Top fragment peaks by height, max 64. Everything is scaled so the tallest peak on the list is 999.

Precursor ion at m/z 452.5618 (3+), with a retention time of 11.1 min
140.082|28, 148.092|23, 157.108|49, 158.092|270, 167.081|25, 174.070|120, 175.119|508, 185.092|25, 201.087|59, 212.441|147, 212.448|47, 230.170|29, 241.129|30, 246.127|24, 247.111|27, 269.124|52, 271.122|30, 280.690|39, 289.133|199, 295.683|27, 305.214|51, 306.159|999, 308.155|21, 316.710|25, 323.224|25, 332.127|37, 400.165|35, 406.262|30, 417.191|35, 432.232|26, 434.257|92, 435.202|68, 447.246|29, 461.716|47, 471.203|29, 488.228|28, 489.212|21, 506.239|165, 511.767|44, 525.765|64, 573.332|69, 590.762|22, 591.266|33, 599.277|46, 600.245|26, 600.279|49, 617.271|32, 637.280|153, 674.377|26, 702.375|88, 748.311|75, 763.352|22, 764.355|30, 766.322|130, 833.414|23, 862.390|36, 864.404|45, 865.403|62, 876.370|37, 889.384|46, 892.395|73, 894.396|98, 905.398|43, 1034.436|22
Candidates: {"(tmtpro)-EREMAEMR": 0.99}
PTMs: a TMTpro tag on the N-terminus
Formula: C48[13C]7H95N15[15N]2O18S2
Monoisotopic mass: 1354.6658 Da
Precursor mass error: -1.6 ppm
Intensity explained: 68%
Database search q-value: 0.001
Order not fixed by the main ion series: none
Assignments: 175.119 = y1, 306.159 = y2, 435.202 = y3, 506.239 = y4, 637.280 = y5, 766.322 = y6, 461.716 = y7++, 434.257 = b1, 295.683 = b2++, 525.765 = b6++, 157.108 = y1-H2O, 158.092 = y1-NH3, 289.133 = y2-NH3, 417.191 = y3-H2O, 488.228 = y4-H2O, 489.212 = y4-NH3, 748.311 = y6-H2O, 905.398 = y7-NH3, 573.332 = b2-NH3, 702.375 = b3-NH3, 833.414 = b4-NH3, 406.262 = a1, 201.087 = int AE, 332.127 = int EMA, 305.214 = intact tag

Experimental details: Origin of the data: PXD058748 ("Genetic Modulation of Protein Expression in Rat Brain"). Sample: Rattus norvegicus. Conditions of this sample: material: whole brain. Peptides were produced with trypsin as the protease. The instrument in this experiment was Orbitrap Fusion; ions were fragmented by HCD.